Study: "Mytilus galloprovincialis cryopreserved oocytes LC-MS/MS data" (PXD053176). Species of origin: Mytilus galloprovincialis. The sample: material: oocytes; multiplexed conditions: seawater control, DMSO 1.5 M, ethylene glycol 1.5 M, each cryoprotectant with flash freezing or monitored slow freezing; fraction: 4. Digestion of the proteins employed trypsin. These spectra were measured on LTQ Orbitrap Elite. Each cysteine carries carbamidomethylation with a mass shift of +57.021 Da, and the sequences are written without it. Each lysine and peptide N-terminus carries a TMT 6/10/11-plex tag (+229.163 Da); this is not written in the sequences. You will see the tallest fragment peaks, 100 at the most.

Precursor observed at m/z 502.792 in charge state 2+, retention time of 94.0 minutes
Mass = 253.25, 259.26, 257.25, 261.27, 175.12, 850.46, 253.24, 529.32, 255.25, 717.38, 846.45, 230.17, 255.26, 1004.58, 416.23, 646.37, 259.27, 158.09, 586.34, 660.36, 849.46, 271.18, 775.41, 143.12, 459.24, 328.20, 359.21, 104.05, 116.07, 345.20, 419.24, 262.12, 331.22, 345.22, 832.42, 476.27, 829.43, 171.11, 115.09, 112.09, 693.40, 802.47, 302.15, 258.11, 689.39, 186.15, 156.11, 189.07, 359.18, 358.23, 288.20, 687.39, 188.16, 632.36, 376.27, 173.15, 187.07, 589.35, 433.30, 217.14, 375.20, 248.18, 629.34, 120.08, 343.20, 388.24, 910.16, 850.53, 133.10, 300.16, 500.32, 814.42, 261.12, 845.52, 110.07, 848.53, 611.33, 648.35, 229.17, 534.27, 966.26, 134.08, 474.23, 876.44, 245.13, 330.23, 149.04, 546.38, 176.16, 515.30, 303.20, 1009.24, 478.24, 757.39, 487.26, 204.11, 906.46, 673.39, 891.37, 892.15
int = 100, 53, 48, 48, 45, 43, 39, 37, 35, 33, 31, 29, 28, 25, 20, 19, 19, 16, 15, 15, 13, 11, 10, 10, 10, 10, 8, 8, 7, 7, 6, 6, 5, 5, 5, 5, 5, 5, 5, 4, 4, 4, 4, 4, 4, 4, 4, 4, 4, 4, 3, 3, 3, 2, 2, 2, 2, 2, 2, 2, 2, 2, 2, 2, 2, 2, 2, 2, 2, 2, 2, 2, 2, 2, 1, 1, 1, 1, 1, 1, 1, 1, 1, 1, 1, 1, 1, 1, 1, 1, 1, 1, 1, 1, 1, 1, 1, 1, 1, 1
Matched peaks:
y1 175.12
y2 288.20
y3 345.22
y4 476.27
y5 589.35
y6 646.37
b1 359.21
b2 416.23
b3 529.32
b4 660.36
b5 717.38
y1-17 158.09
y2-17 271.18
y3-17 328.20
y4-17 459.24
y6-17 629.34
a1 331.22
a2 388.24
a5 689.39
parent 1004.58
int(GIM) 302.15
int(GIMG) 359.18
imm M 104.05
imm R-17 112.09
whole tag 230.17
Best candidate: EGIMGLR
Confidence: firm
Formula: C40[13C]4H78N11[15N]O12S
Monoisotopic mass: 1003.5687 Da
Share of listed intensity explained: 34%
Protein match: T-complex protein 1 subunit zeta (MGAL_10B007667, A0A8B6F9J1)
Residues whose order the peaks leave open: none